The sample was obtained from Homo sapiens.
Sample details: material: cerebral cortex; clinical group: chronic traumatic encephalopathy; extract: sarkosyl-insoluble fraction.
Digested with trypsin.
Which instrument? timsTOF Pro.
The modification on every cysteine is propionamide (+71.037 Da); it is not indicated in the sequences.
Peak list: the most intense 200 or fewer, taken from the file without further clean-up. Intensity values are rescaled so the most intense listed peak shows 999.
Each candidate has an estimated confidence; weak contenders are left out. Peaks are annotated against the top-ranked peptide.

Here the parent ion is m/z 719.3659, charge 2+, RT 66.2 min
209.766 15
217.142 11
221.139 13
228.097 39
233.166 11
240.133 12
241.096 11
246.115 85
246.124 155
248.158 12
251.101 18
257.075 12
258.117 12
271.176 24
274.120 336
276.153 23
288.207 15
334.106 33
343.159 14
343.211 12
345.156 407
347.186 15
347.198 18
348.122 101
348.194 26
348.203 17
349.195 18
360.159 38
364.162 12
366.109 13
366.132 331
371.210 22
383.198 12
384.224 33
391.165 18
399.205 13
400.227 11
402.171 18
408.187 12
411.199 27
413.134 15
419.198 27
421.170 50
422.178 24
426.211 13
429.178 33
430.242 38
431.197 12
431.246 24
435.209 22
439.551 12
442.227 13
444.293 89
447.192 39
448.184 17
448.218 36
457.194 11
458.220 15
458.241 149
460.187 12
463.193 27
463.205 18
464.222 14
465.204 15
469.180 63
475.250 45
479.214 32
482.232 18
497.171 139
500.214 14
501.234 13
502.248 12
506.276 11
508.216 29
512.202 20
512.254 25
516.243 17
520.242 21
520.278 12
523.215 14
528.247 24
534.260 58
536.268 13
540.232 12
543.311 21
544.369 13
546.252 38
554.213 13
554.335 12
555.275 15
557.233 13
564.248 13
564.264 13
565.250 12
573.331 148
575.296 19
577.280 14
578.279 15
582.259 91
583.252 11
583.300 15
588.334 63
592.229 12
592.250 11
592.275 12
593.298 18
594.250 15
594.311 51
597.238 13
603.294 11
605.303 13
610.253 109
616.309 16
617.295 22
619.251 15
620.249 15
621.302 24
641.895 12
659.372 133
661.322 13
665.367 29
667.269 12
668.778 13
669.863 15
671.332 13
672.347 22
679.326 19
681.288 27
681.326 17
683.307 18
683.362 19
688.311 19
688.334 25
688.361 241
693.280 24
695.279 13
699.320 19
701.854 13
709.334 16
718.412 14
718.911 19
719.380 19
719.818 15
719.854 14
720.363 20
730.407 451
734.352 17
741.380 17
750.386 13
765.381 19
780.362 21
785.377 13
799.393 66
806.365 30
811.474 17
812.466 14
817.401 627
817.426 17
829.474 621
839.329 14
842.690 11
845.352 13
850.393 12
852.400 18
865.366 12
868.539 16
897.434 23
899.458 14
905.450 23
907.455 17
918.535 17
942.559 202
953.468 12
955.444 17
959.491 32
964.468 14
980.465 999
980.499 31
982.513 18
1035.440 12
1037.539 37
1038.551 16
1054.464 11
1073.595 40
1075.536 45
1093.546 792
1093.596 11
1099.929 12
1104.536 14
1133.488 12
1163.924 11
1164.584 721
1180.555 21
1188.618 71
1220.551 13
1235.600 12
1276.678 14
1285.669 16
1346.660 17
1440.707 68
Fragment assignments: a2+ (246.124), y2-NH3+ (271.176), b2+ (274.120), y2+ (288.207), b3+ (345.156), WAL internal (371.210), a4+ (430.242), y4+ (444.293), b4+ (458.241), y8-NH3++ (482.232), y5+ (573.331), b5-H2O+ (603.294), b5+ (621.302), y6-NH3+ (671.332), y6+ (688.361), y7-H2O+ (799.393), y7+ (817.401), b7+ (865.366), y8+ (980.465), y9-H2O+ (1075.536), y9+ (1093.546), y10+ (1164.584)
Putative IDs: {"SWALYEDEGVIR": "90%"}
Backbone bonds with an ion: 8 of 11 | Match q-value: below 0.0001